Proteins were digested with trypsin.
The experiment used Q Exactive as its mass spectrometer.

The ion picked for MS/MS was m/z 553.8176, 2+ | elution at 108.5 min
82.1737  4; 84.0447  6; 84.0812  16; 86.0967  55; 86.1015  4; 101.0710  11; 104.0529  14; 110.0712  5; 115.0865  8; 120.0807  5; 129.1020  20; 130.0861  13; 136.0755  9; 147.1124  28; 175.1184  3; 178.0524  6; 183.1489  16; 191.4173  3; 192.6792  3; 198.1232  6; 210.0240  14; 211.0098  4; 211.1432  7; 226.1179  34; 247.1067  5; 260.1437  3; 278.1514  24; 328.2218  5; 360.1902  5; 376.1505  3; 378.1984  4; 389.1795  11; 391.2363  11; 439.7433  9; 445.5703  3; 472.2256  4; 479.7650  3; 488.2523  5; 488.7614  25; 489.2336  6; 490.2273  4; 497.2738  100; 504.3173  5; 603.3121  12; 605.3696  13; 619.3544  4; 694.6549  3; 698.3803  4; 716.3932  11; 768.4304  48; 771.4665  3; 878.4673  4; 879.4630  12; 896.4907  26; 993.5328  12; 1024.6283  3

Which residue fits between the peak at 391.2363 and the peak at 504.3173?
Spacing 113.0810 -> leucine or isoleucine (L/I), residue mass 113.0841.

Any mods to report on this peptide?
No.

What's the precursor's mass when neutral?
By the relation M = (m/z − 1.00728) × 2, M is 1105.621 Da.

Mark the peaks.
y1	147.1124
y2	278.1514
y3	391.2363
y4	504.3173
y5	605.3696
y6	768.4304
y7	896.4907
y8	993.5328
y8^2	497.2738
b2	211.1432
b5	603.3121
b6	716.3932
y1-H2O	129.1020
y1-NH3	130.0861
y2-H2O	260.1437
y7-H2O	878.4673
y7-NH3	879.4630
y7-H2O^2	439.7433
y8-NH3^2	488.7614
b6-H2O	698.3803
a2	183.1489
int(PQ-CO)	198.1232
int(PQ)	226.1179
int(TLL)	328.2218
int(YTL-H2O)	360.1902
int(YTL)	378.1984
int(PQY)	389.1795
int(PQYT)	490.2273
immonium Q-NH3	84.0447
immonium K-NH3	84.0812
immonium L/I	86.0967
immonium Q	101.0710
immonium M	104.0529
immonium Y	136.0755

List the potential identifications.
LPQYTLLMK
Match probability: 99%

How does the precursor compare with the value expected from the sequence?
By calculation the m/z is 553.8176, which means an error of +0.1 ppm.

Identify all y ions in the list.
y1, y2, y3, y4, y5, y6, y7 and y8.

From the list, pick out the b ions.
b2, b5 and b6.